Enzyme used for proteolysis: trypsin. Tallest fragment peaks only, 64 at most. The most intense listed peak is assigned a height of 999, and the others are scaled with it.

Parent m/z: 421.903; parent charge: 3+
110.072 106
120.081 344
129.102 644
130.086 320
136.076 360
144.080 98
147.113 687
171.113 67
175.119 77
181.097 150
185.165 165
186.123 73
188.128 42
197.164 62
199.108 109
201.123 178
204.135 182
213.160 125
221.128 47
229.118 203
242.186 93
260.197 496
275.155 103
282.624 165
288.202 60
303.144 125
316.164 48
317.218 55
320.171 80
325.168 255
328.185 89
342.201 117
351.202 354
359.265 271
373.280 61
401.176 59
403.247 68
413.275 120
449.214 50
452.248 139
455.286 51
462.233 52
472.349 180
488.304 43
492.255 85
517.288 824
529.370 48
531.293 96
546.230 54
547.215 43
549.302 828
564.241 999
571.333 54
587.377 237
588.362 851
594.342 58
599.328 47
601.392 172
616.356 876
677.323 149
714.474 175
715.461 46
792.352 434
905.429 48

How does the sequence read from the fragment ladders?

The precursor sits at m/z 421.903 with charge 3+, so the neutral mass is 1262.687 Da.

y series, C-terminal end first, starting from the mass of water plus a proton (19.018):
y1 147.113: +128.095 = K
y2 260.197: +113.084 = L/I
y3 359.265: +99.068 = V
y4 472.349: +113.084 = L/I
y5 587.377: +115.028 = D
How far from the last y ion to MH+? 676.32 = an unread stretch

With a proton (1.007) as the starting point, the b ladder from the N-terminus reads:
b2 320.171: +319.164 = a gap, perhaps R + Y
b3 449.214: +129.043 = E
b4 564.241: +115.027 = D
b5 677.323: +113.082 = L/I
b6 792.352: +115.029 = D
b7 905.429: +113.077 = L/I
The gap from the last b ion to the whole peptide (MH+, less water) is 340.25, which corresponds to an unread stretch

Result: [319.164]EDLDLVLK, incomplete where a mass is shown. Each L may be isoleucine.

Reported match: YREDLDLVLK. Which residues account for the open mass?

319.164: YR, 319.164 by calculation
Peptide mass: 1262.687 Da (calculated).

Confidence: 0.99
Annotation:
ion	m/z
b4	564.241
y1	147.113
y1-H2O	129.102
y2	260.197
b6	792.352
imm(Y)	136.076
y1-NH3	130.086
y3	359.265
y5	587.377
y4	472.349
b4++	282.624
b5	677.323
b2-NH3	303.144
internal LDL	342.201
y2-H2O	242.186
internal DLV	328.185
b2	320.171
internal RED	401.176
b4-H2O	546.230
b3	449.214
b7	905.429
b4-NH3	547.215
Probable co-eluting peptide: RFVNVVPTFGK (3+), giving y2 204.135, y3 351.202, b3 403.247, y4 452.248, b4 517.288, y5 549.302, b5 616.356